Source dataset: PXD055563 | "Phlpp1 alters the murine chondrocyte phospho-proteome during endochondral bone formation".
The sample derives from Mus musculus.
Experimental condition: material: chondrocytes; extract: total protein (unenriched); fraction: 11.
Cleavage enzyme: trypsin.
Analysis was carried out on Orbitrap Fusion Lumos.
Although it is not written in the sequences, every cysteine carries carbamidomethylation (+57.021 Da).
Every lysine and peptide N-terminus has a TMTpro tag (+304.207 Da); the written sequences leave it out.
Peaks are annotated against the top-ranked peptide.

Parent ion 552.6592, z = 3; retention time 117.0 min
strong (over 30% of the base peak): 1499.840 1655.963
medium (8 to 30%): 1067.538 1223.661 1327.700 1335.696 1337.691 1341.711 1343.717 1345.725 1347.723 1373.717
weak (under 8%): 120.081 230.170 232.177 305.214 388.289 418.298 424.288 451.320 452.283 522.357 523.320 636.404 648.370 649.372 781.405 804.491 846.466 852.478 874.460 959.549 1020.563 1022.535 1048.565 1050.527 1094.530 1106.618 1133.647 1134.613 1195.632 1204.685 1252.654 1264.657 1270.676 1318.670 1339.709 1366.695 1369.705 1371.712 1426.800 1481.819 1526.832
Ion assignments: y1 (451.32), y2 (522.36), y6 (1020.56), y7 (1133.65), y8 (1204.69), b1 (452.28), b2 (523.32), b3 (636.40), b5 (874.46), b7 (1134.61), a1 (424.29), a5 (846.47), a7 (1106.62), p (1655.96), immonium F (120.08), cleaved tag (305.21)
Sequence: FAISELFAK plus a sodium ion in place of a proton (+21.982 Da), site not determined
ID confidence: low
Alternatives: -